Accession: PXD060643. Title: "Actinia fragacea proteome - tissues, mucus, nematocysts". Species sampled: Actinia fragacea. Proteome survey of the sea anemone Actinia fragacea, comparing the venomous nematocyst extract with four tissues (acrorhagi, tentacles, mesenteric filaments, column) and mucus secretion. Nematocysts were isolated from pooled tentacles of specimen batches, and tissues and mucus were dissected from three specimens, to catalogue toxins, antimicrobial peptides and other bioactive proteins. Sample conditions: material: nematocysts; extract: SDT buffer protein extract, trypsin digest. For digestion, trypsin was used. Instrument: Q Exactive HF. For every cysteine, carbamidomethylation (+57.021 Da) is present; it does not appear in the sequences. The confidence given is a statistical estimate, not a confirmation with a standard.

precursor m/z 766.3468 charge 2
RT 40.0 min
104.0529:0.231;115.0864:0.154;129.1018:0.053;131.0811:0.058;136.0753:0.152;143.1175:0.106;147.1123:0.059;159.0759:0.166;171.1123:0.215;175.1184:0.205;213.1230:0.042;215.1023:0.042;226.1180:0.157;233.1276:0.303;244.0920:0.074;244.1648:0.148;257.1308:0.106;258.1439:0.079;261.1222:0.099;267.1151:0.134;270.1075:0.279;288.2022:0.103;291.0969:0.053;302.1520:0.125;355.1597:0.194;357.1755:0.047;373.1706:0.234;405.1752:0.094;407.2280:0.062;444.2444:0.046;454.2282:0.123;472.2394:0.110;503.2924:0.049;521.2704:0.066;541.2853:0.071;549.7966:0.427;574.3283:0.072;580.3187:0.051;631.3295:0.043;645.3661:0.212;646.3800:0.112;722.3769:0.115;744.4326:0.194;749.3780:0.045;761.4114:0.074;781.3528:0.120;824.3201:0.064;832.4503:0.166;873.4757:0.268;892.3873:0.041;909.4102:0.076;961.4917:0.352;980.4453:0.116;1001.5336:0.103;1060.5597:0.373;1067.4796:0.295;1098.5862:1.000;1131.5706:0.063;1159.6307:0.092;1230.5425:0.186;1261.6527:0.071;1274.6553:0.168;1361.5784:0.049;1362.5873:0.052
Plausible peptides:
#1 VAMYSAQMENYPK - 0.99
PTMs: none
Formula: C67H102N16O21S2
Precursor error: -3.7 ppm
Bonds covered: 10 of 12
Residues whose order the peaks leave open: V1-A2, M8-E9
Peak labels:
y1: 147.1123
y2: 244.1648
y3: 407.2280
y4: 521.2704
y6: 781.3528
y7: 909.4102
y8: 980.4453
y9: 1067.4796
y10: 1230.5425
y11: 1361.5784
b2: 171.1123
b3: 302.1520
y1-H2O: 129.1018
y7-NH3: 892.3873
a2: 143.1175
imm(M): 104.0529
imm(Y): 136.0753
y11 isotope: 1362.5873
Likely interfering peptide: GDPYPQEVAATVQR, charge 2, m/z 765.88; its peaks: y1 175.1184, b3 270.1075, y4 503.2924, y5 574.3283, y6 645.3661, y7 744.4326, y8 873.4757, y9 1001.5336, y10 1098.5862, y11 1261.6527